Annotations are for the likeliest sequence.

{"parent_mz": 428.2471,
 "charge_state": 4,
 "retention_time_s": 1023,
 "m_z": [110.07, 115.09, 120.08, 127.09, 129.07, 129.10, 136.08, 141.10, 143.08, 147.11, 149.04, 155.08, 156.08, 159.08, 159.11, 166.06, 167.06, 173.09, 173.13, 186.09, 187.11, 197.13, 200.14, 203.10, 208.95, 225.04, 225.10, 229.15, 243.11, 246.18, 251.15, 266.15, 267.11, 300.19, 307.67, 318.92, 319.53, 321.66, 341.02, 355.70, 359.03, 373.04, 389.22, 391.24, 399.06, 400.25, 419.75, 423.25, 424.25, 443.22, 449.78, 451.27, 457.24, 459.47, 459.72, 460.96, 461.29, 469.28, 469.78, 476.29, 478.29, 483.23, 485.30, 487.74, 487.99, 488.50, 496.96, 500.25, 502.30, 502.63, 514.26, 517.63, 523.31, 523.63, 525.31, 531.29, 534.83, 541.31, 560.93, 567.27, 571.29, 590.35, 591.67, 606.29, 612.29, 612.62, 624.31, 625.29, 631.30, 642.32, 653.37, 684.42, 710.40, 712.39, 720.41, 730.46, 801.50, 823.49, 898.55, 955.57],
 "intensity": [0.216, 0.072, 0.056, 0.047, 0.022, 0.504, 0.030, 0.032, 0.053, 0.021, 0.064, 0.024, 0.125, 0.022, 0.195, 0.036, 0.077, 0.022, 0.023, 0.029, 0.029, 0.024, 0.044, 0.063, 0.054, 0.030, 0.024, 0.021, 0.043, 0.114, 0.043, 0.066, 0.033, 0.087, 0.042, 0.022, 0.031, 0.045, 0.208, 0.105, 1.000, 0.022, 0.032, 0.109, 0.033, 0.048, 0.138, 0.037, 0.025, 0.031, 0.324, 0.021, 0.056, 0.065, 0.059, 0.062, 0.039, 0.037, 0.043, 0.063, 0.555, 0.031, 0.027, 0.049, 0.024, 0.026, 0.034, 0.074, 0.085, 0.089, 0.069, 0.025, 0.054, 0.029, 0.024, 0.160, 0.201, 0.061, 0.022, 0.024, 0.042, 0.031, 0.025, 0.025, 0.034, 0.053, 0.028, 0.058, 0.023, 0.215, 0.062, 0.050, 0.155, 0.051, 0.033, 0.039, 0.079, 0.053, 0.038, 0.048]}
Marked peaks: 246.18: y2 +KV, 730.46: y6, 801.50: y7 +A, 898.55: y8 +P, 449.78: y8++, 300.19: y8+++, 955.57: y9 +G, 478.29: y9++, 534.83: y10++ +L, 720.41: y14++, 143.08: b2 +AA, 457.24: b5 +KGE, 514.26: b6 +G, 642.32: b7 +Q, 321.66: b7++, 229.15: y2-NH3, 469.28: y9-H2O++, 469.78: y9-NH3++, 590.35: y11-NH3++, 127.09: b3-H2O++, 624.31: b7-H2O, 625.29: b7-NH3, 115.09: a2, 653.37: PAERAK internal
Suggested sequence: AAKGEGQLGPAERAKKV (confidence 99%)
Modifications: none
Theoretical neutral mass: 1708.9584 Da
Bond coverage: 10 of 16
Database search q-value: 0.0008
Source protein: Elongation factor 2 (EEF2, P13639)
Species: Homo sapiens
Measured neutral mass: 1708.959 Da
Residues whose order the peaks leave open: G4-E5, E12-K15, K16-V17

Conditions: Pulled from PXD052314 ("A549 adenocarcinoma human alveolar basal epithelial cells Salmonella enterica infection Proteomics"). Organisms in this study: Escherichia coli and Homo sapiens. Sample details: strain: A549; material: cells. The analysis was done without digesting the sample with a protease. Note that the data were acquired on Orbitrap Exploris 480 with HCD fragmentation.